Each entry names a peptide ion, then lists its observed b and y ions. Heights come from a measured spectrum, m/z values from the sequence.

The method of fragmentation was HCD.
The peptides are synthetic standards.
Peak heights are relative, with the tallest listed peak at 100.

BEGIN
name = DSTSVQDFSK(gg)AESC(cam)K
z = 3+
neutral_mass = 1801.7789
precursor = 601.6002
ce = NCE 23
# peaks
	1313.5791:1 (y10)
	1185.5205:5 (y9)
	1070.4935:4 (y8)
	923.4251:7 (y7)
	880.3683:1 (b8)
	844.3832:4 (y14²⁺)
	836.3931:5 (y6)
	800.8672:87 (y13²⁺)
	750.3434:100 (y12²⁺)
	733.2999:1 (b7)
	706.8274:45 (y11²⁺)
	657.2932:39 (y10²⁺)
	594.2552:26 (y5)
	593.2639:11 (y9²⁺)
	535.7504:11 (y8²⁺)
	523.2181:14 (y4)
	490.2144:4 (b5)
	462.2162:11 (y7²⁺)
	418.7002:8 (y6²⁺)
	394.1755:10 (y3)
	391.1460:3 (b4)
	307.1435:3 (y2)
	304.1139:3 (b3)
	203.0663:23 (b2)
	147.1128:2 (y1)
END

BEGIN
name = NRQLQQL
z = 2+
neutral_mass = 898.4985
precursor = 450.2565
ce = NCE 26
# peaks
	768.4111:25 (b6)
	640.3525:100 (b5)
	512.2939:67 (b4)
	399.2099:21 (b3)
	388.2191:2 (y3)
	384.7092:15 (b6²⁺)
	320.6799:27 (b5²⁺)
	271.1513:8 (b2)
	260.1605:18 (y2)
	256.6506:5 (b4²⁺)
	132.1019:13 (y1)
END

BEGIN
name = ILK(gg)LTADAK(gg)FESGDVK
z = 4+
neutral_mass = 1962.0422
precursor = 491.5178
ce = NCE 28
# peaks
	1023.5106:9 (y8)
	781.3727:100 (y7)
	747.8754:18 (y13²⁺)
	691.3333:31 (y12²⁺)
	640.8095:34 (y11²⁺)
	634.3043:60 (y6)
	617.3267:30 (y15³⁺)
	605.2910:36 (y10²⁺)
	582.3973:13 (b4)
	579.6320:14 (y14³⁺)
	547.7775:31 (y9²⁺)
	512.2589:40 (y8²⁺)
	505.2617:84 (y5)
	469.3133:34 (b3)
	435.2582:6 (b7²⁺)
	418.2296:19 (y4)
	391.1900:9 (y7²⁺)
	342.2262:7 (b5²⁺)
	246.1812:81 (y2)
	235.1603:8 (b3²⁺)
	227.1754:40 (b2)
	147.1128:32 (y1)
END

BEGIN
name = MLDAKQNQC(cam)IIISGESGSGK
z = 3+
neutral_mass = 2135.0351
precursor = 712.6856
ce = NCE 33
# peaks
	1207.5988:4 (y12)
	1202.5657:8 (b10)
	1089.4816:7 (b9)
	1047.5681:16 (y11)
	946.4625:10 (y18²⁺)
	934.4840:68 (y10)
	929.4509:14 (b8)
	853.4305:4 (y16²⁺)
	821.4000:95 (y9)
	801.3923:3 (b7)
	708.3159:100 (y8)
	687.3494:9 (b6)
	621.2839:43 (y7)
	564.2624:4 (y6)
	559.2908:2 (b5)
	545.2444:17 (b9²⁺)
	465.2291:11 (b8²⁺)
	435.2198:38 (y5)
	431.1959:10 (b4)
	360.1588:16 (b3)
	348.1878:19 (y4)
	291.1663:12 (y3)
	245.1318:28 (b2)
	204.1343:10 (y2)
	147.1128:11 (y1)
END

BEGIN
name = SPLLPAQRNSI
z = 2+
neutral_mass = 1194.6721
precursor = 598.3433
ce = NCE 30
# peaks
	1011.5945:4 (y9)
	898.5105:10 (y8)
	785.4265:100 (y7)
	688.3737:2 (y6)
	617.3365:2 (y5)
	554.8273:2 (y10²⁺)
	489.2780:2 (y4)
	449.7589:2 (y8²⁺)
	411.2602:17 (b4)
	298.1761:50 (b3)
	185.0921:8 (b2)
END

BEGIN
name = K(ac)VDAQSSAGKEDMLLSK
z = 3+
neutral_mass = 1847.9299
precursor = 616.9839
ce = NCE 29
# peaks
	1265.6406:3 (y12)
	1091.5765:6 (y10)
	1020.5394:9 (y9)
	839.9194:22 (y16²⁺)
	835.4230:5 (y7)
	790.3853:100 (y15²⁺)
	732.8718:15 (y14²⁺)
	706.3804:2 (y6)
	697.3532:5 (y13²⁺)
	633.3239:10 (y12²⁺)
	591.3535:3 (y5)
	589.8079:2 (y11²⁺)
	546.2919:2 (y10²⁺)
	510.7733:2 (y9²⁺)
	460.3130:1 (y4)
	385.2082:8 (b3)
	347.2289:6 (y3)
	270.1812:20 (b2)
	234.1448:18 (y2)
	147.1128:9 (y1)
END

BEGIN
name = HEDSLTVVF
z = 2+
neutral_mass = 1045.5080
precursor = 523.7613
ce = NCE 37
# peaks
	881.4363:5 (b8)
	782.3679:48 (b7)
	683.2995:90 (b6)
	582.2518:43 (b5)
	469.1678:48 (b4)
	382.1357:29 (b3)
	342.1534:7 (b6²⁺)
	267.1088:50 (b2)
	265.1547:40 (y2)
	166.0863:100 (y1)
END

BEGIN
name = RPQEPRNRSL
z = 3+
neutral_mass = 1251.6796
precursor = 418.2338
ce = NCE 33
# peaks
	548.7965:88 (y9²⁺)
	517.7838:6 (b8²⁺)
	511.2623:54 (b4)
	500.2701:14 (y8²⁺)
	439.7332:6 (b7²⁺)
	382.2197:16 (b3)
	375.2350:14 (y3)
	371.7196:100 (y6²⁺)
	254.1611:18 (b2)
	191.6135:4 (b3²⁺)
END

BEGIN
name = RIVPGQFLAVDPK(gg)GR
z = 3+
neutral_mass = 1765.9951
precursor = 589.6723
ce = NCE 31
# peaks
	1196.6786:4 (b11)
	1116.6160:4 (y9)
	1081.6517:1 (b10)
	982.5833:18 (b9)
	969.5476:14 (y8)
	911.5461:13 (b8)
	856.4636:62 (y7)
	798.4621:72 (b7)
	785.4265:37 (y6)
	686.3580:41 (y5)
	651.3937:74 (b6)
	571.3311:100 (y4)
	523.3351:7 (b5)
	491.7953:6 (b9²⁺)
	485.2774:2 (y8²⁺)
	474.2783:2 (y3)
	456.2767:13 (b8²⁺)
	428.7354:3 (y7²⁺)
	399.7347:22 (b7²⁺)
	393.2169:4 (y6²⁺)
	369.2609:23 (b3)
	343.6826:6 (y5²⁺)
	326.2005:10 (b6²⁺)
	286.1692:23 (y4²⁺)
	262.1712:2 (b5²⁺)
	232.1404:2 (y2)
	175.1190:2 (y1)
END

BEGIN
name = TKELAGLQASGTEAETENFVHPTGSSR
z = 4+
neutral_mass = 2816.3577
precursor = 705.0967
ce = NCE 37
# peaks
	1460.6764:2 (y13)
	1331.6339:5 (y12)
	1230.5862:3 (y11)
	1101.5436:7 (y10)
	989.4736:2 (b19²⁺)
	987.5007:6 (y9)
	912.5149:2 (b9)
	881.4056:1 (y16²⁺)
	840.4323:15 (y8)
	830.8817:2 (y15²⁺)
	766.3604:7 (y14²⁺)
	741.3638:45 (y7)
	730.8419:5 (y13²⁺)
	713.4192:11 (b7)
	666.3206:10 (y12²⁺)
	615.7968:4 (y11²⁺)
	604.3049:100 (y6)
	600.3351:11 (b6)
	551.2755:6 (y10²⁺)
	543.3137:5 (b5)
	507.2521:6 (y5)
	494.2540:1 (y9²⁺)
	472.2766:4 (b4)
	421.2425:2 (b8²⁺)
	420.7198:1 (y8²⁺)
	406.2045:6 (y4)
	371.1855:9 (y7²⁺)
	359.1925:6 (b3)
	357.2133:1 (b7²⁺)
	349.1830:2 (y3)
	302.6561:2 (y6²⁺)
	262.1510:2 (y2)
	230.1499:8 (b2)
	175.1190:5 (y1)
END

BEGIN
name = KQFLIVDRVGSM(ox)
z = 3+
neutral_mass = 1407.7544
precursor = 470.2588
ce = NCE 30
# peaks
	779.3716:90 (y7)
	680.3032:100 (y6)
	630.3973:62 (b5)
	622.3615:14 (b11²⁺)
	578.8455:10 (b10²⁺)
	565.2762:10 (y5)
	517.3133:95 (b4)
	500.8005:24 (b8²⁺)
	409.1751:5 (y4)
	404.2292:19 (b3)
	390.1895:10 (y7²⁺)
	310.1067:5 (y3)
	257.1608:14 (b2)
	253.0853:10 (y2)
	166.0532:29 (y1)
END

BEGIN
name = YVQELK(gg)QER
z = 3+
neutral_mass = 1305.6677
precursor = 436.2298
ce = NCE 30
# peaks
	916.4847:30 (y6)
	787.4421:31 (y5)
	674.3580:43 (y4)
	572.3094:9 (y8²⁺)
	522.7753:8 (y7²⁺)
	520.2402:11 (b4)
	432.2201:100 (y3)
	394.2247:18 (y5²⁺)
	391.1976:14 (b3)
	337.6826:12 (y4²⁺)
	304.1616:33 (y2)
	263.1390:29 (b2)
	175.1190:32 (y1)
END

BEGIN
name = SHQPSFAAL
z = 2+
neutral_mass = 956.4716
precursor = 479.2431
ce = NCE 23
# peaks
	826.3842:91 (b8)
	755.3471:100 (b7)
	684.3100:21 (b6)
	605.3293:2 (y6)
	537.2416:4 (b5)
	421.2445:2 (y4)
	413.6957:34 (b8²⁺)
	378.1772:33 (b7²⁺)
	353.1568:17 (b3)
	342.6586:2 (b6²⁺)
	274.1761:5 (y3)
	225.0982:5 (b2)
	203.1390:59 (y2)
	132.1019:57 (y1)
END

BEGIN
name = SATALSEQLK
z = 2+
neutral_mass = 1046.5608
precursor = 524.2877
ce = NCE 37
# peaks
	889.4989:35 (y8)
	788.4512:51 (y7)
	717.4141:100 (y6)
	604.3301:100 (y5)
	517.2980:16 (y4)
	388.2554:18 (y3)
	331.1612:10 (b4)
	260.1969:22 (y2)
	260.1241:26 (b3)
	159.0764:60 (b2)
	147.1128:19 (y1)
END